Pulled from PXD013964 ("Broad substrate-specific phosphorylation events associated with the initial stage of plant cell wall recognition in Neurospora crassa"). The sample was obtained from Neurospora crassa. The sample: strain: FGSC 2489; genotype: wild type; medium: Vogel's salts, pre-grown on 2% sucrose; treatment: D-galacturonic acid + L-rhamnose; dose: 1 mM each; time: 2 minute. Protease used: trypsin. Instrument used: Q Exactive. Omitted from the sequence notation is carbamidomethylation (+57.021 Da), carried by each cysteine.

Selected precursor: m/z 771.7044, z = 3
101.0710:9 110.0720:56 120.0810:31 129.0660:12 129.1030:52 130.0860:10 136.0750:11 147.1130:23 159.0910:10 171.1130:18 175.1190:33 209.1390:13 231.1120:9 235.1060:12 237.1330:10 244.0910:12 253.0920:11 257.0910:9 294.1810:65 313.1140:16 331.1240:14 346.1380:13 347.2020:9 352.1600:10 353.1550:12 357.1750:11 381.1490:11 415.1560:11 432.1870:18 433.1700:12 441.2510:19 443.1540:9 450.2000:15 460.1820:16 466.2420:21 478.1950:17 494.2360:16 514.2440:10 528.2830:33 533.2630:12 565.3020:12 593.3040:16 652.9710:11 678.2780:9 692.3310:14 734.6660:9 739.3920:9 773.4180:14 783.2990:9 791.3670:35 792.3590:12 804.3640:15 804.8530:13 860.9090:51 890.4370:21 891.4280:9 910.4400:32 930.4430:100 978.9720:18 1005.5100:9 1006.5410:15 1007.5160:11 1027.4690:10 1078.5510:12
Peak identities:
110.0720: immonium H
136.0750: immonium Y
159.0910: immonium W
171.1130: b2
175.1190: y1
244.0910: int. GAD
347.2020: y3
352.1600: int. DHV
357.1750: b4
381.1490: int. GADH
466.2420: a5
494.2360: b5
533.2630: y5
593.3040: b6
692.3310: b12(2+)
804.3640: y13(2+)
860.9090: y14(2+)
910.4400: y15(2+)
930.4430: y8
978.9720: y16(2+)
1027.4690: y9-H2O
Rank 1: LGADHVINYREDPNWGETAR
Est. probability: 90%
Other possibilities: none found
PTMs: none; Calculated mass: 2312.0934 Da; Error: -0.9 ppm; Intensity explained: 41%; Backbone bonds with an ion: 9 of 19; From protein: Zinc-containing alcohol dehydrogenase (mig-6, Q7S0R4); Species: Neurospora crassa; Stretches of unproven order: L1-G2, A3-D4, N8-D12, P13-W15, G16-E17, T18-A19